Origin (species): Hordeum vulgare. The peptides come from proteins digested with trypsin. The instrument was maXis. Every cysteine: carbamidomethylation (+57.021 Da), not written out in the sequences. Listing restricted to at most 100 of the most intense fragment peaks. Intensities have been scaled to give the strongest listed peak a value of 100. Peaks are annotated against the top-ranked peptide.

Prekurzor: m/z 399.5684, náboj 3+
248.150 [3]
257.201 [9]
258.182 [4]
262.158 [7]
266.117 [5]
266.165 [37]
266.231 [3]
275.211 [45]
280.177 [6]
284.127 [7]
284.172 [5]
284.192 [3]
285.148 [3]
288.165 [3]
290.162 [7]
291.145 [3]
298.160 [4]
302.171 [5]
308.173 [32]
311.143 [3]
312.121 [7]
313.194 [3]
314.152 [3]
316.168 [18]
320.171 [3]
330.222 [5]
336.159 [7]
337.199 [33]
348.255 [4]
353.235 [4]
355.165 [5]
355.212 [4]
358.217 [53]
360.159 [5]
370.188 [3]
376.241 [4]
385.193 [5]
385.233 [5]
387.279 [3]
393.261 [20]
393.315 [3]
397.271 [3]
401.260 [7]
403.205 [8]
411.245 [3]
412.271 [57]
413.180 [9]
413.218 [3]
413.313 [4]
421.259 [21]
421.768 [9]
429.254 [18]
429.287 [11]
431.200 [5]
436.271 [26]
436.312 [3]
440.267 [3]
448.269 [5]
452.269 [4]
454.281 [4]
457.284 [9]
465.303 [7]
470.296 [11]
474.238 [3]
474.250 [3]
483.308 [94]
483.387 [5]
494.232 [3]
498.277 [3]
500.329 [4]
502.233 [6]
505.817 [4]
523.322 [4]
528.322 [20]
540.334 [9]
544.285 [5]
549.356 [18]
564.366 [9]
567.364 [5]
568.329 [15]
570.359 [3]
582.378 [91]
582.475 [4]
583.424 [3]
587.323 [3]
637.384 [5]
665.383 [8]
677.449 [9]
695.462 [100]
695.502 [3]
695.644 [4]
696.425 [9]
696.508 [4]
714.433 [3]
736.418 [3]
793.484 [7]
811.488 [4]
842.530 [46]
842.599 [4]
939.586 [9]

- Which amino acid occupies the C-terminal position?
  That is lysine (K).

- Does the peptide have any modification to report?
  No, none.

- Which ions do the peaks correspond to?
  {"275.211": "y2", "412.271": "y3", "483.308": "y4", "582.378": "y5", "695.462": "y6", "842.530": "y7", "421.768": "y7++", "939.586": "y8", "470.296": "y8++", "505.817": "y9++", "355.165": "b4", "502.233": "b5", "257.201": "y2-H2O", "258.182": "y2-NH3", "474.238": "a5", "266.165": "int. HK", "284.127": "int. DAP", "308.173": "int. VAH", "316.168": "int. APF", "337.199": "int. AHK", "358.217": "int. PFL", "421.259": "int. LVAH", "429.254": "int. APFL", "431.200": "int. DAPF", "436.271": "int. VAHK", "457.284": "int. PFLV", "528.322": "int. PFLVA", "665.383": "int. PFLVAH"}

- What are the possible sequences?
  ADAPFLVAHKK - almost certain

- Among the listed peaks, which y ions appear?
  y2, y3, y4, y5, y6, y7, y8 and y9.

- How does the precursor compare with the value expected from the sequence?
  The calculated m/z is 399.5644, so the error is +10.0 ppm.